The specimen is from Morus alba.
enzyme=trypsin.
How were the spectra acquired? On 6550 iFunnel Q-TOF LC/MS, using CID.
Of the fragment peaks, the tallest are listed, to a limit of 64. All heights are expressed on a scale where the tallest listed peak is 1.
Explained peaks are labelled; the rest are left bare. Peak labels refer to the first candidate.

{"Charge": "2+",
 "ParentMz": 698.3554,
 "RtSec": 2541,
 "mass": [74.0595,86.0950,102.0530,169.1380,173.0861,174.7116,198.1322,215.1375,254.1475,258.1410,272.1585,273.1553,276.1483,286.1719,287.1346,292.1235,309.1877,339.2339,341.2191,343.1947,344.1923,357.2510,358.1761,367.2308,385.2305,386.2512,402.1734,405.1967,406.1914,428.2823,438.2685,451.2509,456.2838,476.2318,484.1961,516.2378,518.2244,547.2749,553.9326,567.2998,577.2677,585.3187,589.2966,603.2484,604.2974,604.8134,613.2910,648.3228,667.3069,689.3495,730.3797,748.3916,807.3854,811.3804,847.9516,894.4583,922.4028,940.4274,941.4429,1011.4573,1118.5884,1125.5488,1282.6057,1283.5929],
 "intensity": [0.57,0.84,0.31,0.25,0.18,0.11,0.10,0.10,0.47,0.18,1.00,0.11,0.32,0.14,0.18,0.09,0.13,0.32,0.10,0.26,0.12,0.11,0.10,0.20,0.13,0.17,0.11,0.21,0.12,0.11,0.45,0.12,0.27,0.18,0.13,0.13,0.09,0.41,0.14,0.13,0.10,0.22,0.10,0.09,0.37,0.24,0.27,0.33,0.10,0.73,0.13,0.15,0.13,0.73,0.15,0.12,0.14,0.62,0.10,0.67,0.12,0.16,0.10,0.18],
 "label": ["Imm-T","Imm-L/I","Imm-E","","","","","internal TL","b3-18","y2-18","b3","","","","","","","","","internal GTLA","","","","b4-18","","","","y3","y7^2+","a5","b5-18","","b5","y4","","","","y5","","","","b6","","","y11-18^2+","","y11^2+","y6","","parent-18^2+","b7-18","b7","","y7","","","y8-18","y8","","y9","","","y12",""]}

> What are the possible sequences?
IGTLAEYTAAEEK [99%]

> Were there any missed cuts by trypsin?
None.